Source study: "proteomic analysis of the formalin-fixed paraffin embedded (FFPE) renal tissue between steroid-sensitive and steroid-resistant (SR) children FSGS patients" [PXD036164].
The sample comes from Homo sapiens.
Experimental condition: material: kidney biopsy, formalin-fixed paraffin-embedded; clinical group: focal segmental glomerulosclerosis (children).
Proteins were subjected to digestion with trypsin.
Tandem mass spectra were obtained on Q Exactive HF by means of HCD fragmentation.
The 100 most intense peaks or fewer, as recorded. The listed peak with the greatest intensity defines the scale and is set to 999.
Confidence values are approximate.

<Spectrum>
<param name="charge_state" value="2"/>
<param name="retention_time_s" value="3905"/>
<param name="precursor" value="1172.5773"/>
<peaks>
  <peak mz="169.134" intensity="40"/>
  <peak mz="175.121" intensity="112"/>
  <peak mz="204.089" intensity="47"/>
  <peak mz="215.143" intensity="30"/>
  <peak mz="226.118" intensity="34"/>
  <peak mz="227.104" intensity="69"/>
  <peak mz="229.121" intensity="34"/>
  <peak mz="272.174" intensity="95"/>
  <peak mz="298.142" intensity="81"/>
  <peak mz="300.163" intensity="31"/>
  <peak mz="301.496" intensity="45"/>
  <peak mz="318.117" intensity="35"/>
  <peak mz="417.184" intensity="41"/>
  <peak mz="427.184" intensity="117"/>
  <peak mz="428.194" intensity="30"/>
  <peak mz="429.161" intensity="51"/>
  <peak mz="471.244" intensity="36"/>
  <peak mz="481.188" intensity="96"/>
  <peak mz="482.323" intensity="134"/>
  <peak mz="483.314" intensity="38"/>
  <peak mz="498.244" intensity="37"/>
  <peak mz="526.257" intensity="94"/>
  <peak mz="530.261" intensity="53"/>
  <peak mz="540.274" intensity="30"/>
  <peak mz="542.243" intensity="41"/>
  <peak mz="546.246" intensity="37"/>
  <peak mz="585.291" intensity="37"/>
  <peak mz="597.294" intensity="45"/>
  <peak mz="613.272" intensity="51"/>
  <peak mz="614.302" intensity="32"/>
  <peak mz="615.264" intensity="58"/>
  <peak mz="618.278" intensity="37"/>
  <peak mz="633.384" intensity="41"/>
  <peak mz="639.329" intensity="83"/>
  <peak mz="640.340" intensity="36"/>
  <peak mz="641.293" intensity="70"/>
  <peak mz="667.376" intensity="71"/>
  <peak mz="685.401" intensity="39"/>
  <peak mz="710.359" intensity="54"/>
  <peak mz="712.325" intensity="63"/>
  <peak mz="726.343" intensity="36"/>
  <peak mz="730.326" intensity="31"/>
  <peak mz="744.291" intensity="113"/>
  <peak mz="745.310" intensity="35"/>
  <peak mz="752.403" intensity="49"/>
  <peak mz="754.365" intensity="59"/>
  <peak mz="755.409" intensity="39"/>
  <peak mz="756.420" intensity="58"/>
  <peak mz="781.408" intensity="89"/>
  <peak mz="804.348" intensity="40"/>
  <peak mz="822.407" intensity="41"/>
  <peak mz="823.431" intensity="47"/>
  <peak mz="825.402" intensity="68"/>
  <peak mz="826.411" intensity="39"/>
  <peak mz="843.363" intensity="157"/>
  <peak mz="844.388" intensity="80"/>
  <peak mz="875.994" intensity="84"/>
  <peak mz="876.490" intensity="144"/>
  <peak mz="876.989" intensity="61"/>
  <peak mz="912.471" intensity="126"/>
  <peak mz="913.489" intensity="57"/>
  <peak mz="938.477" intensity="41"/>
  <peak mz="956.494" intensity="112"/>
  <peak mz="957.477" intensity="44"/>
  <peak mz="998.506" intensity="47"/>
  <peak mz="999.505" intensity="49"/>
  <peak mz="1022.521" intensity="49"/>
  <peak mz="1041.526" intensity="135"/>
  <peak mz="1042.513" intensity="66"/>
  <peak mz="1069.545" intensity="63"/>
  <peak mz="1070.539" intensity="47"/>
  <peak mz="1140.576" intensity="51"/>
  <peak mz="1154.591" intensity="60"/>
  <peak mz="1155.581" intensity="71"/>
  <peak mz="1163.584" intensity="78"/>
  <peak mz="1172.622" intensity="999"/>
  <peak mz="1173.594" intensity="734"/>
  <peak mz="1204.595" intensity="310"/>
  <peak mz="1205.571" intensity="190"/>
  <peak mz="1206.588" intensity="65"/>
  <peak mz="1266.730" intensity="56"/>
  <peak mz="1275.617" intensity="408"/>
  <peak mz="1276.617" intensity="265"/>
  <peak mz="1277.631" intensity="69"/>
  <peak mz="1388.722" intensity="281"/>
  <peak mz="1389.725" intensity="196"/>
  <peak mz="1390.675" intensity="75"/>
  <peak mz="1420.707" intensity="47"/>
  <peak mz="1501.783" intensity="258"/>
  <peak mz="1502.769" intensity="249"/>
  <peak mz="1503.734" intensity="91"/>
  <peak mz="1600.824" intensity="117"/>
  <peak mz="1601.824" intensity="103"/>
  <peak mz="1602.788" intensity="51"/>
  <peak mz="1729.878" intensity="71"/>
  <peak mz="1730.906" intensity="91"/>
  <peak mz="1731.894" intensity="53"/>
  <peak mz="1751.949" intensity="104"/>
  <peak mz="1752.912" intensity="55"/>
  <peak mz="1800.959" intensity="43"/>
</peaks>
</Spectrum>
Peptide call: AMDPEAEVLLAYEMNGQPLPR
How sure: very strong, 99%
Lower-ranked matches: -
PTMs: none | Error: +6.9 ppm | Precursor neutral mass: 2343.140 Da | Residues whose order the peaks leave open: A1-D3, P4-E5, M14-N15, G16-L19
Peak assignments: {"175.121": "y1", "272.174": "y2", "298.142": "PEA internal", "318.117": "b3", "427.184": "PEAE internal", "526.257": "PEAEV internal", "667.376": "y6", "744.291": "b7", "843.363": "b8", "912.471": "y8", "956.494": "y17-H2O 2+", "1041.526": "y9", "1069.545": "b10", "1070.539": "b10 isotope", "1140.576": "b11", "1163.584": "parent-H2O 2+", "1204.595": "y10", "1275.617": "y11", "1276.617": "y11 isotope", "1277.631": "y11 2nd isotope", "1388.722": "y12", "1389.725": "y12 isotope", "1501.783": "y13", "1600.824": "y14", "1601.824": "y14 isotope", "1729.878": "y15", "1800.959": "y16"}